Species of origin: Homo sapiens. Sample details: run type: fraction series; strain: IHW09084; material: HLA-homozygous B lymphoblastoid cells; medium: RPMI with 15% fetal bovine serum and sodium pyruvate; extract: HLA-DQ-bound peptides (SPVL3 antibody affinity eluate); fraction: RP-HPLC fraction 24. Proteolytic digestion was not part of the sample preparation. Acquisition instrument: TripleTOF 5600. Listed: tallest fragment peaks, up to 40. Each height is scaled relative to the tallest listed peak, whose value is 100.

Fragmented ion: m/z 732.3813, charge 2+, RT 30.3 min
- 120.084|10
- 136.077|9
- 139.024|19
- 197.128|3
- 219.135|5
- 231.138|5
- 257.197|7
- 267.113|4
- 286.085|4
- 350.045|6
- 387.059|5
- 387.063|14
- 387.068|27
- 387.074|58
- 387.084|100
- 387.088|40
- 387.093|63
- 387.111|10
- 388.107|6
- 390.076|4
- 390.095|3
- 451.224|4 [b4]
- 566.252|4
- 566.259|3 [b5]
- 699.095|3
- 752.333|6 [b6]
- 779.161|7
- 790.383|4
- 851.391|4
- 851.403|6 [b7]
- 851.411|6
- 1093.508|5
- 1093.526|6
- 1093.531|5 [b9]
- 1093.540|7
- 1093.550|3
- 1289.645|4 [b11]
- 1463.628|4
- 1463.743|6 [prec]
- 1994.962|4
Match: AEIHDWVIEPVVG, probability 0.90
Mods: none; Calculated mass: 1462.7456 Da; Share of listed intensity explained: 7%; Bond coverage: 6 of 12; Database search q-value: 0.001; From protein: Neogenin (NEO1, Q92859); Organism: Homo sapiens; Residues whose order the peaks leave open: A1-H4, I8-E9, P10-V11, V12-G13